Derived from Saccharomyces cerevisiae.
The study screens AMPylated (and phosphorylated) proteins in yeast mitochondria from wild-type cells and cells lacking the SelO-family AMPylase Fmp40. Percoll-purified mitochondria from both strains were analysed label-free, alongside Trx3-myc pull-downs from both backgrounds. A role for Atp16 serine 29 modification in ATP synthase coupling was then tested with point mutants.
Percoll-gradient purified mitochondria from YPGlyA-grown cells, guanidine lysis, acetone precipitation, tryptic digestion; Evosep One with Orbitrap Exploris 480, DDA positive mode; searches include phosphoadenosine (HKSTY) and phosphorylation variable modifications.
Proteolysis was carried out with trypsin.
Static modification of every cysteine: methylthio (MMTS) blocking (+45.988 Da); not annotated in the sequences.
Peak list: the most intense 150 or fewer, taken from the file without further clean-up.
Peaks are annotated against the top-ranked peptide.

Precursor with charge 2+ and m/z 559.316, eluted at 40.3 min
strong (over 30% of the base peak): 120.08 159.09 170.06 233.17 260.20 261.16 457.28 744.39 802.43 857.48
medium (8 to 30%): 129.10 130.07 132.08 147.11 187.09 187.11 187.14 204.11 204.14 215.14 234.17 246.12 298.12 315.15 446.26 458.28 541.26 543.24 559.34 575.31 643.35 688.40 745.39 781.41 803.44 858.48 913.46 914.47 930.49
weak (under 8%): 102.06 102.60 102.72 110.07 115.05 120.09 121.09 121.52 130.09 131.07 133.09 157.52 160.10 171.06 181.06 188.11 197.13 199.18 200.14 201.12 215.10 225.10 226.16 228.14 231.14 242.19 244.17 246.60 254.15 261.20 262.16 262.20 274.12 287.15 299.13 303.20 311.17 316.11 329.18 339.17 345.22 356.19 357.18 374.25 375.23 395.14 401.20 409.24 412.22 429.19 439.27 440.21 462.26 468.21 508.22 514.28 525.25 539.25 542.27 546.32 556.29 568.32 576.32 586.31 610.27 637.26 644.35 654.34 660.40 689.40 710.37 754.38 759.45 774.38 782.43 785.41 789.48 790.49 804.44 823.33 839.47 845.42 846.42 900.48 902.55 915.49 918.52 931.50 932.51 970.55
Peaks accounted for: 147.11 -> y1 +K; 204.14 -> y2 +G; 303.20 -> y3 +V; 457.28 -> y5 +PG; 586.31 -> y6 +E; 643.35 -> y7 +G; 744.39 -> y8 +T; 857.48 -> y9 +I; 970.55 -> y10 +I; 261.16 -> b2 +FI; 374.25 -> b3 +I; 129.10 -> y1-H2O; 130.09 -> y1-NH3; 187.11 -> y2-NH3; 568.32 -> y6-H2O; 839.47 -> y9-H2O; 233.17 -> a2; 187.14 -> int IT-CO; 197.13 -> int IT-H2O; 215.14 -> int IT; 254.15 -> int PGV; 311.17 -> int PGVG; 401.20 -> int ITGE; 102.06 -> imm. E; 120.08 -> imm. F; 121.09 -> imm. F iso1; 188.11 -> y2-NH3 iso1; 234.17 -> a2 iso1; 262.16 -> b2 iso1; 458.28 -> y5 iso1; 644.35 -> y7 iso1; 745.39 -> y8 iso1; 858.48 -> y9 iso1
Possible identities:
- FIITGEPGVGK (0.99)
PTMs: none
Molecular formula: C52H84N12O15
Theoretical neutral mass: 1116.6179 Da
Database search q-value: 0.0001
Source protein: Small ribosomal subunit protein mS29 (RSM23, Q01163)
Protein's organism: Saccharomyces cerevisiae
Measured neutral mass: 1116.617 Da
Order taken from the database: P7-G8
Probably co-isolated: WQNLEADIK (2+), giving 260.20 -> y2; 315.15 -> b2; 375.23 -> y3; 429.19 -> b3; 446.26 -> y4; 802.43 -> y7